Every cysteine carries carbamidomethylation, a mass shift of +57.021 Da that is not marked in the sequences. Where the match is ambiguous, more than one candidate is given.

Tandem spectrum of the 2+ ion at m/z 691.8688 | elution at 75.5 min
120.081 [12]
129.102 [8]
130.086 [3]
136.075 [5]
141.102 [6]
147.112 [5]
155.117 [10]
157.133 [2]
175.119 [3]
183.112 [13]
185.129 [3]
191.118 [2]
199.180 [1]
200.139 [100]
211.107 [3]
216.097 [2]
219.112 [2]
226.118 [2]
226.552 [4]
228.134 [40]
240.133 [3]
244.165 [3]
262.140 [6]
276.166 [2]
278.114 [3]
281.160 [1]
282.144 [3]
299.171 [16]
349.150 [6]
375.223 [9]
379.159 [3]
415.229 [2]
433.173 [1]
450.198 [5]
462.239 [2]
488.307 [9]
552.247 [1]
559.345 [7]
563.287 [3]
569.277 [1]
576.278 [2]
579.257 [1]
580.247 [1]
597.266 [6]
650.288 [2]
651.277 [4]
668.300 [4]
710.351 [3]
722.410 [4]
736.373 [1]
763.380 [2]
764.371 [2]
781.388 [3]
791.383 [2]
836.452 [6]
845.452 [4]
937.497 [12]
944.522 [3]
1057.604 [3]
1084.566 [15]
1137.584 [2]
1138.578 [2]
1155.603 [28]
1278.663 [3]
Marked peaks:
* 147.112 = y1
* 262.140 = y2
* 375.223 = y3
* 488.307 = y4
* 559.345 = y5
* 722.410 = y6
* 836.452 = y7
* 937.497 = y8
* 1084.566 = y9
* 1155.603 = y10
* 228.134 = b2
* 299.171 = b3
* 129.102 = y1-H2O
* 130.086 = y1-NH3
* 1137.584 = y10-H2O
* 1138.578 = y10-NH3
* 211.107 = b2-NH3
* 281.160 = b3-H2O
* 282.144 = b3-NH3
* 200.139 = a2
* 157.133 = internal IA-CO
* 185.129 = internal IA
* 191.118 = internal AF-CO
* 216.097 = internal TN
* 219.112 = internal AF
* 278.114 = internal NY
* 349.150 = internal NYA
* 379.159 = internal TNY
* 450.198 = internal TNYA
* 120.081 = immonium F
* 136.075 = immonium Y
Likeliest peptide: NIAFTNYAILDK
Match confidence: 0.99
Mods: none
Molecular formula: C64H99N15O19
Calculated monoisotopic mass: 1381.7242 Da
Precursor mass error: -0.8 ppm
Share of listed intensity explained: 76%
Bond coverage: 10 of 11
Residues the ladder does not order: N1-I2

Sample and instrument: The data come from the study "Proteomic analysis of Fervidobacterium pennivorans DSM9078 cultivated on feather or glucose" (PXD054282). In terms of species, the sample is from Fervidobacterium pennivorans DSM 9078. Sample details: strain: DSM 9078; genome: CP003260. Peptides were produced with trypsin as the protease. Acquisition was done on Orbitrap Exploris 480.